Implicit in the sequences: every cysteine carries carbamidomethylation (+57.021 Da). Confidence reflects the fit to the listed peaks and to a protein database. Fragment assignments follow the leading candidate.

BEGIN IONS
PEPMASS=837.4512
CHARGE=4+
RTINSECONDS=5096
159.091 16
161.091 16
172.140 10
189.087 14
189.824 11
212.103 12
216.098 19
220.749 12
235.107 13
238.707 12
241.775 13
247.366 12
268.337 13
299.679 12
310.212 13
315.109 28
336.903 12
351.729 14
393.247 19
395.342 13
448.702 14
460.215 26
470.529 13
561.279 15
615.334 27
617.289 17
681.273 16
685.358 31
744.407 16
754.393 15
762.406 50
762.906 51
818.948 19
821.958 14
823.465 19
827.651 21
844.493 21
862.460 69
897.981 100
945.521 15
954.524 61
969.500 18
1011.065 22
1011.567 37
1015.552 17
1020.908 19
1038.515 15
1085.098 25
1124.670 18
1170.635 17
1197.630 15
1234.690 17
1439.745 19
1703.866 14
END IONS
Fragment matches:
* 393.247 = y(3)
* 762.406 = y(13)²⁺
* 818.948 = y(14)²⁺
* 862.460 = y(15)²⁺
* 897.981 = y(16)²⁺
* 954.524 = y(17)²⁺
* 1011.065 = y(18)²⁺
* 1170.635 = y(21)²⁺
* 1234.690 = y(22)²⁺
* 823.465 = y(22)³⁺
* 1015.552 = y(27)³⁺
* 189.087 = b(2)
* 617.289 = b(6)
* 1439.745 = b(13)
* 945.521 = y(17)-H2O²⁺
* 161.091 = a(2)
* 216.098 = internal TN
* 762.906 = y(13)²⁺ 13C
* 1011.567 = y(18)²⁺ 13C
Potential peptides:
* STNTNVYVKTAFLIASLTSIEKSVRDDFVK: probable, 90%
Monoisotopic mass: 3345.7820 Da | Explained intensity: 51% | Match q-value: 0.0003 | Measured neutral mass: 3345.776 Da

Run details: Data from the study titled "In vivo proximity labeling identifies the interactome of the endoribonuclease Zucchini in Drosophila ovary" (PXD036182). Species: Drosophila melanogaster. The sample: material: ovary; extract: streptavidin-enriched biotinylated peptides. Digest: trypsin. Spectra were acquired by HCD fragmentation; the instrument was Orbitrap Eclipse.